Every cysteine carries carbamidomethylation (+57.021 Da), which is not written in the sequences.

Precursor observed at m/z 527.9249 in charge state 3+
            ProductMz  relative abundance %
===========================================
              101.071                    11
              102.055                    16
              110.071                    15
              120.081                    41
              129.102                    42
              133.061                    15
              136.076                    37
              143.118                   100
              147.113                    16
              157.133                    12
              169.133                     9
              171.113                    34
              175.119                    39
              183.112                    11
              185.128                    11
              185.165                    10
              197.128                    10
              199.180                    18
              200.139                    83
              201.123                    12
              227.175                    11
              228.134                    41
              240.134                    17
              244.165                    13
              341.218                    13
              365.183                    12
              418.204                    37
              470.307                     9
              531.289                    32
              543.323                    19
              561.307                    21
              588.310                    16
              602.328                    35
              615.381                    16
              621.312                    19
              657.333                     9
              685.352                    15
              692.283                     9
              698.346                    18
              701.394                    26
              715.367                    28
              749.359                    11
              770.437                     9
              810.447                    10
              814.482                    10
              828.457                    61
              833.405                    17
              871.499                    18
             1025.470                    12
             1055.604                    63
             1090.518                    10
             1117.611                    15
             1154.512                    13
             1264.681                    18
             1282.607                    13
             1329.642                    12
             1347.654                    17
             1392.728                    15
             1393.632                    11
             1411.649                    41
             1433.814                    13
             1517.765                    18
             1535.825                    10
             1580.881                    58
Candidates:
1) AVEKEFEM[Oxidation]ALQDR (confidence 99%)
Formula: C67H108N18O24S | Theoretical neutral mass: 1580.7505 Da | Bond coverage: 9 of 12 | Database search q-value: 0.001 | Measured neutral mass: 1580.753 Da
Peak annotations: a2 143.118, y11 1411.649, immonium F 120.081, y1 175.119, y3 418.204, y5 602.328, b2 171.113, y4 531.289, y11-CH4SO 1347.654, b7 833.405, immonium E 102.055, y10 1282.607, y9 1154.512, y8 1025.470, y11-H2O 1393.632, immonium Q 101.071, y6 749.359, y9-CH4SO 1090.518

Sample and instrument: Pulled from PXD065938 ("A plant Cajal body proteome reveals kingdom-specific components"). The sample was obtained from Nicotiana benthamiana. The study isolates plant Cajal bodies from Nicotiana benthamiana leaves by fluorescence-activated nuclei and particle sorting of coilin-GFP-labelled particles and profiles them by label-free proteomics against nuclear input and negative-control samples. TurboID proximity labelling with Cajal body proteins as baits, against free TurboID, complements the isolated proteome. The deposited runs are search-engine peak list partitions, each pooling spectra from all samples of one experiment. Sample details: material: leaf nuclear fractions and isolated Cajal bodies; extract: fluorescence-activated sorted nuclei and particles, crosslink reversed; method: label-free, Orbitrap Exploris 480, top20 HCD; pooled peak list. The peptides come from proteins digested with trypsin. Processing: isotope clusters collapsed and converted to charge 1; other peaks left as measured.